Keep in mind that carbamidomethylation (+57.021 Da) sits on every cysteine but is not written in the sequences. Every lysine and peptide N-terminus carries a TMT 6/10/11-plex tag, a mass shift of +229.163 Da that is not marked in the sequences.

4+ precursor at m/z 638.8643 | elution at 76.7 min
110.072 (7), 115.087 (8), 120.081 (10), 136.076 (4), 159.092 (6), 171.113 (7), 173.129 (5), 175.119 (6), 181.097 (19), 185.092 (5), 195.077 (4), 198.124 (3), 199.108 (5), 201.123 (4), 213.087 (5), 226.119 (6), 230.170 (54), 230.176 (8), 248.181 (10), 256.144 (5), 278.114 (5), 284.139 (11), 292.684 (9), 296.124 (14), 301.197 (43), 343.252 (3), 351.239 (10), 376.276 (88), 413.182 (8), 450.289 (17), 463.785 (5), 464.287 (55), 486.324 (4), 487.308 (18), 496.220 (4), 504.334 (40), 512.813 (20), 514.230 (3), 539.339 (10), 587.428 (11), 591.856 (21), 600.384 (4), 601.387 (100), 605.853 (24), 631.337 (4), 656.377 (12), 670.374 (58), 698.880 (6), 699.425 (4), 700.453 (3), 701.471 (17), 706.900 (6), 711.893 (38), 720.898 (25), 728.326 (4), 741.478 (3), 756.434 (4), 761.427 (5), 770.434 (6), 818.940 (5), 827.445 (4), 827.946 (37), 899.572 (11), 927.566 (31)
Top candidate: KNPEPWETVDPTVPQK
Conf.: very high
Modifications: only the fixed ones | Calculated mass: 2551.4255 Da | Share of listed intensity explained: 82% | Neutral mass: 2551.428 Da | Residues whose order the peaks leave open: P3-E4, P11-T12
Assigned peaks:
mz,ion
376.28,y1
504.33,y2
601.39,y3
301.20,y3++
700.45,y4
587.43,b1
701.47,b2
351.24,b2++
927.57,b4
464.29,b4++
512.81,b5++
605.85,b6++
670.37,b7++
720.90,b8++
770.43,b9++
827.95,b10++
486.32,y2-H2O
487.31,y2-NH3
292.68,y3-NH3++
711.89,b8-H2O++
761.43,b9-H2O++
818.94,b10-H2O++
899.57,a4
171.11,int PT-CO
173.13,int TV-CO
181.10,int PT-H2O
185.09,int DP-CO
198.12,int PQ-CO
199.11,int PT
201.12,int TV
213.09,int DP
226.12,int PQ
256.14,int PW-CO
284.14,int PW
413.18,int EPW
514.23,int PWET
728.33,int PWETVD
159.09,immonium W
230.17,whole tag

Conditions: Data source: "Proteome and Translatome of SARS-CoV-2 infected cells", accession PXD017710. Taxon: Homo sapiens. Experimental condition: run type: fraction series; material: cells; fraction: 4. Protein cleavage by trypsin. Instrument: Q Exactive HF, HCD.